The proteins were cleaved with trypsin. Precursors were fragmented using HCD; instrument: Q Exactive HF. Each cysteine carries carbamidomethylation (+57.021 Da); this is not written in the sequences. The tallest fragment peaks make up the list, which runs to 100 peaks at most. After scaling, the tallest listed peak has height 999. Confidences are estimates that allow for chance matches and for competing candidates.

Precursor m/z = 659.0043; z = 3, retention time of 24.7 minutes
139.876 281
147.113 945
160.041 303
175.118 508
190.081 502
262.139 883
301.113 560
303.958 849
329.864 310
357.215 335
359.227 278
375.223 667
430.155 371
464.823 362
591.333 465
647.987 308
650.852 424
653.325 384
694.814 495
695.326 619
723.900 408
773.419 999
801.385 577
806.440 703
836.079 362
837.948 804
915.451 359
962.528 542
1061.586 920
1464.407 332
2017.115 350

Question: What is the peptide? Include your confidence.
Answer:
* DGQEVQHSDRVHIVIDK (confidence 0.99)

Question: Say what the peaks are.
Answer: y1 147.113, y2 262.139, b3 301.113, y3-18 357.215, y3 375.223, b4 430.155, y10(2+) 591.333, y11-18(2+) 650.852, parent-17(3+) 653.325, b12(2+) 694.814, y13(2+) 773.419, y14(2+) 837.948